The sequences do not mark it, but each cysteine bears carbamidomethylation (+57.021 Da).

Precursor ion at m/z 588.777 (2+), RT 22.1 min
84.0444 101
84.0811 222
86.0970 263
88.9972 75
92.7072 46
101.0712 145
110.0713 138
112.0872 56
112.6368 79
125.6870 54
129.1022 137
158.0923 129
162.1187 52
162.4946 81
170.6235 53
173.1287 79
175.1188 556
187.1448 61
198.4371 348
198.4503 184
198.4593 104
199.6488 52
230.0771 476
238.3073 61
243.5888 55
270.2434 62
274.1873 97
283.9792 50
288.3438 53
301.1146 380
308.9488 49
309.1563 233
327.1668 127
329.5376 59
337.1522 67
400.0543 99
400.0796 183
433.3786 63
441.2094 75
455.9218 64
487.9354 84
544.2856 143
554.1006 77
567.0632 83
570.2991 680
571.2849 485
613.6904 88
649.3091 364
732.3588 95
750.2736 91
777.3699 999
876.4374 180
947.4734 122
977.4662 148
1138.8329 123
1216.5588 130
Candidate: DNAVQCTNVR
Confidence: 99%
Modifications: only the fixed ones | Molecular formula: C45H77N17O18S | Calculated monoisotopic mass: 1175.5353 Da | Backbone bonds with an ion: 6 of 9 | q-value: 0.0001
Peak identities: {"175.1188": "y(1)", "274.1873": "y(2)", "649.3091": "y(5)", "777.3699": "y(6)", "876.4374": "y(7)", "947.4734": "y(8)", "230.0771": "b(2)", "301.1146": "b(3)", "158.0923": "y(1)-NH3", "84.0444": "immonium Q-NH3", "101.0712": "immonium Q", "112.0872": "immonium R-NH3"}

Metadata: Species sampled: Schistosoma mansoni. Conditions of this sample: material: esophageal fragment; time: adult, 45 days after mouse infection. For digestion, trypsin was used.